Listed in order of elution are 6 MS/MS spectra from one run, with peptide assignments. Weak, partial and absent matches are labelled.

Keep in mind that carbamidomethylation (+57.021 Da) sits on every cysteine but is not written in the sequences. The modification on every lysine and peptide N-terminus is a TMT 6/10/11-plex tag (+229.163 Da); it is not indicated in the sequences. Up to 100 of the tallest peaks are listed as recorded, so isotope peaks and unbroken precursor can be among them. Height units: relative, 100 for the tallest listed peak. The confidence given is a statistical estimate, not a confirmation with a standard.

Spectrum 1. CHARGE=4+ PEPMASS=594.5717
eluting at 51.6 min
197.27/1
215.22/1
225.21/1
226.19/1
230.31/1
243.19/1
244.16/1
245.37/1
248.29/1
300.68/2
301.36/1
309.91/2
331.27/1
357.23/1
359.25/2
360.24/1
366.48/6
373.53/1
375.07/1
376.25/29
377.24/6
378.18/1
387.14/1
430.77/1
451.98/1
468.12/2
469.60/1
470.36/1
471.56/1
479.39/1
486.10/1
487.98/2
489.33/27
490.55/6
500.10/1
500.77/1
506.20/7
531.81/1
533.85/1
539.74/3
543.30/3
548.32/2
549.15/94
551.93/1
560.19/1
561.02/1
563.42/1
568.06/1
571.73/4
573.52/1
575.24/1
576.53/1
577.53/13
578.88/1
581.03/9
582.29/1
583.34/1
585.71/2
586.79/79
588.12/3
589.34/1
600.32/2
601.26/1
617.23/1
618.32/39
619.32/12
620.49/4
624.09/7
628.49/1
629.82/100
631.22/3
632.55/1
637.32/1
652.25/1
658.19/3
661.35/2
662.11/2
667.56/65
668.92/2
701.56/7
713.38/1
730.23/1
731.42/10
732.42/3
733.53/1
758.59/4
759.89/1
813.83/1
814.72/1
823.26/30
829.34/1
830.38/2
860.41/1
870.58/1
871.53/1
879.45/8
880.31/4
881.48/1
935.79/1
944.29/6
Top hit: RLHHECGPGQNEIELK
How sure: fairly high
Runners-up: -
Error: -0.2 ppm | Neutral mass: 2374.258 Da
Ion assignments: 629.82 = b14^3 | 549.15 = b12^3 | 586.79 = b13^3 | 667.56 = b15^3 | 618.32 = y3 | 823.26 = b12^2 | 376.25 = y1 | 489.33 = y2 | 619.32 = y3 13C | 731.42 = y4 | 879.45 = b13^2 | 701.56 = b10^2 | 377.24 = y1 13C | 366.48 = y4^2 | 758.59 = b11^2 | 732.42 = y4 13C

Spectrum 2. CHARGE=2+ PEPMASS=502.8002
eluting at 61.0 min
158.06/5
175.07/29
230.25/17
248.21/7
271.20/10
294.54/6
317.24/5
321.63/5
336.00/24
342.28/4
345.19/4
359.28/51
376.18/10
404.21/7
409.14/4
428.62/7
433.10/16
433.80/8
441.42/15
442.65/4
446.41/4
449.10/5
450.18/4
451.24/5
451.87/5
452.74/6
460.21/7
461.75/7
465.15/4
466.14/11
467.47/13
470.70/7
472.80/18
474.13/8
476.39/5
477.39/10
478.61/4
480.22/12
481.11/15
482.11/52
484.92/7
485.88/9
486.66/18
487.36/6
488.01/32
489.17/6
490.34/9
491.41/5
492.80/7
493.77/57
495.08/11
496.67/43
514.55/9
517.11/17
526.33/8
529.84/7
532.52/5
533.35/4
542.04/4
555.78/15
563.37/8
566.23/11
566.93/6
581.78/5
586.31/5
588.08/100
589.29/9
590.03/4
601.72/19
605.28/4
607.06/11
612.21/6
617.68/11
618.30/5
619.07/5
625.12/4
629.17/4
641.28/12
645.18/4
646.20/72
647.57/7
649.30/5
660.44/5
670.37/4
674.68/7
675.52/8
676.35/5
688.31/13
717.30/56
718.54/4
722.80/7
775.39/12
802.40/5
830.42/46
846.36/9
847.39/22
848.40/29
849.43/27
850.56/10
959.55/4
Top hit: SSIEALR
How sure: low
Runners-up: SSLEALR [low]
Neutral mass: 1003.586 Da
Ion assignments (best match): 646.20 = b4 | 493.77 = precursor-H2O^2 | 717.30 = b5 | 359.28 = y3 | 830.42 = b6 | 488.01 = y4 | 175.07 = y1 | 517.11 = b3 | 688.31 = y6 | 376.18 = a2 | 404.21 = b2 | 158.06 = y1-NH3 | 317.24 = b1 | 670.37 = y6-H2O

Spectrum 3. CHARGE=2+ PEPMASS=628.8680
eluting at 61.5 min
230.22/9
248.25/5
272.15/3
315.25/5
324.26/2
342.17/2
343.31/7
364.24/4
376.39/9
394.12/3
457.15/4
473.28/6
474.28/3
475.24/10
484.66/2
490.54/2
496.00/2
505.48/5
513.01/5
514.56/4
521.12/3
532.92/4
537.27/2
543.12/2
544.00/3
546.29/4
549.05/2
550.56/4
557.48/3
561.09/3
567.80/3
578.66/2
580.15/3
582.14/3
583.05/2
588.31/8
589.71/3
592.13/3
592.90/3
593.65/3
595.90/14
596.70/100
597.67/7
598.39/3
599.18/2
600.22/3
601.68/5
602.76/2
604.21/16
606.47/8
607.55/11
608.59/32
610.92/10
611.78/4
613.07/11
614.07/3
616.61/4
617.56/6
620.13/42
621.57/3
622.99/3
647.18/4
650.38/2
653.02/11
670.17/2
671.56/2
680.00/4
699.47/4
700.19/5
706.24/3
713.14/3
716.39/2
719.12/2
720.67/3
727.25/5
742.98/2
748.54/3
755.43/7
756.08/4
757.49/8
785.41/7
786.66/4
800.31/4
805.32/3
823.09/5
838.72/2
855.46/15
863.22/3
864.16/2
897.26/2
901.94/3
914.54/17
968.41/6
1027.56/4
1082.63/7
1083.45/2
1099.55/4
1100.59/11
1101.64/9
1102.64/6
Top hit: INGNVQLNR
How sure: fairly high
Runners-up: -
Error: +1.2 ppm | Neutral mass: 1255.721 Da
Ion assignments: 620.13 = precursor-H2O^2 | 914.54 = y8 | 855.46 = b6 | 1082.63 = b8 | 343.31 = b1 | 1083.45 = b8 13C

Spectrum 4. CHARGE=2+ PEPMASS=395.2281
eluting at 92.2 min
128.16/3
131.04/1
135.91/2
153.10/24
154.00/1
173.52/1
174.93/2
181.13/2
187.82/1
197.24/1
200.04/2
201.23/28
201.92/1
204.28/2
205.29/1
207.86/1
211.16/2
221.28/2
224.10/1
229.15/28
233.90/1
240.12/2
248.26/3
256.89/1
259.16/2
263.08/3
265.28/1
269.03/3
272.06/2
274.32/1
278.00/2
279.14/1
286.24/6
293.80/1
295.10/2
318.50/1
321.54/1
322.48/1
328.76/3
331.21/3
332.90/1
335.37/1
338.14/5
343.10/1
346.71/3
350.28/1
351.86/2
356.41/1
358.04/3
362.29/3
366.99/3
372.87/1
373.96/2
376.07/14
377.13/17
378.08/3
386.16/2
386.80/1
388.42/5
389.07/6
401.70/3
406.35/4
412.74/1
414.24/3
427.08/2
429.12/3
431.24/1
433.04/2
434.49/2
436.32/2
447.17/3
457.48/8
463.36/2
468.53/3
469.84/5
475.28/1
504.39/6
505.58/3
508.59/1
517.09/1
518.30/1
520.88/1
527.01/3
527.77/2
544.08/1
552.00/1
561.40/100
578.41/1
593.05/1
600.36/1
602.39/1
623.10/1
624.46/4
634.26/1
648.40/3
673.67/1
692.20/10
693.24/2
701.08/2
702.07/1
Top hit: unknown
Neutral mass: 788.442 Da

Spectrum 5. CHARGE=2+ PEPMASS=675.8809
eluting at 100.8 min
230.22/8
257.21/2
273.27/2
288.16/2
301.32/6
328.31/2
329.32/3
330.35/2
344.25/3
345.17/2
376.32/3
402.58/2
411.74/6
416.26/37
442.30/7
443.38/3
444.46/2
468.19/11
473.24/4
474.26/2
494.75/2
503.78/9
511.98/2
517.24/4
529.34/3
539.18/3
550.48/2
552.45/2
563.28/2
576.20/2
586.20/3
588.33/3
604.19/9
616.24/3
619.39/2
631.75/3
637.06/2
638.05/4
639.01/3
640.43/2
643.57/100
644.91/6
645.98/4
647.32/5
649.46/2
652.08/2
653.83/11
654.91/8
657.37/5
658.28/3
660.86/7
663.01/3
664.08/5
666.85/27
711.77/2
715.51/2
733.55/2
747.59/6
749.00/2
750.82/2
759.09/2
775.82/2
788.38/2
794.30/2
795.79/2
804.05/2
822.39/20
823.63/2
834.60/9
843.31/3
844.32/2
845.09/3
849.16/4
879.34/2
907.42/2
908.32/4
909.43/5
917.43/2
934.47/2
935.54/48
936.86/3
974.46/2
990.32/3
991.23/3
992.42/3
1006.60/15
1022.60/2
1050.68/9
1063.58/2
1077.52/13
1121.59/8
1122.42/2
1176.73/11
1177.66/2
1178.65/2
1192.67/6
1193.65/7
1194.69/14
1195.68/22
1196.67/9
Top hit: ADTSAFLAAVR
How sure: fairly high
Runners-up: -
Error: -2.5 ppm | Neutral mass: 1349.747 Da
Ion assignments: 935.54 = y9 | 416.26 = y4 or b2 | 666.85 = precursor-H2O^2 | 822.39 = b6 | 1006.60 = b8 | 1077.52 = b9 | 1176.73 = b10 | 468.19 = y9^2 | 1050.68 = y10 | 604.19 = b4 | 834.60 = y8 | 301.32 = b1 | 747.59 = y7 | 657.37 = b5-H2O | 517.24 = b3 | 658.28 = b5-H2O 13C | 529.34 = y5 | 586.20 = b4-H2O | 1177.66 = b10 13C | 328.31 = y3-NH3 | 273.27 = a1

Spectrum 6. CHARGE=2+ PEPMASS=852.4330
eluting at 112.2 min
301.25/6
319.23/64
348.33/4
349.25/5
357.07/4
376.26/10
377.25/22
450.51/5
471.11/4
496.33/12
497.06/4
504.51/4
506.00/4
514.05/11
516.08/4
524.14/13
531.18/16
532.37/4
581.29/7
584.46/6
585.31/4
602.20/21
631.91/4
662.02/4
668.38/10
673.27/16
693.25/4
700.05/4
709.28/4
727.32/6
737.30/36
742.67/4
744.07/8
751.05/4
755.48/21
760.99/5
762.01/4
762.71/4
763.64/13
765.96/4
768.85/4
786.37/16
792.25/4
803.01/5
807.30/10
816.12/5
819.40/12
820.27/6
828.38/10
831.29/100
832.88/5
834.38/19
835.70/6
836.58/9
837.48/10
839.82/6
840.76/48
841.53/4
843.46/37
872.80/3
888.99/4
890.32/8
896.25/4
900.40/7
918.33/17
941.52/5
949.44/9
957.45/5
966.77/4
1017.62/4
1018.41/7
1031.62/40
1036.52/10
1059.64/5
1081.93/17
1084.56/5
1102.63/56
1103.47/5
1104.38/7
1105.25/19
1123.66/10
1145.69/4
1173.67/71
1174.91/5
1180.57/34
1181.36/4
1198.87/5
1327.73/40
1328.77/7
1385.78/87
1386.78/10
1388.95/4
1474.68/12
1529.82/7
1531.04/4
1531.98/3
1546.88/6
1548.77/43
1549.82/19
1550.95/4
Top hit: unassigned
Neutral mass: 1702.851 Da

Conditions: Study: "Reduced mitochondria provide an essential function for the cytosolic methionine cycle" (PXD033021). The analysed material came from Paratrimastix pyriformis. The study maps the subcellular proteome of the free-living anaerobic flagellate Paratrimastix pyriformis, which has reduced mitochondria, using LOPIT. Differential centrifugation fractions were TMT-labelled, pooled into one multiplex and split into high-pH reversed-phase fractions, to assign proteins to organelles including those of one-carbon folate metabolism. Conditions of this sample: material: cells; tmt channels: differential centrifugation subcellular fractions (LOPIT). The sample was digested using trypsin. MS instrument: Orbitrap Fusion | fragmentation: CID. MS2 resolution: low (0.5 m/z tolerance).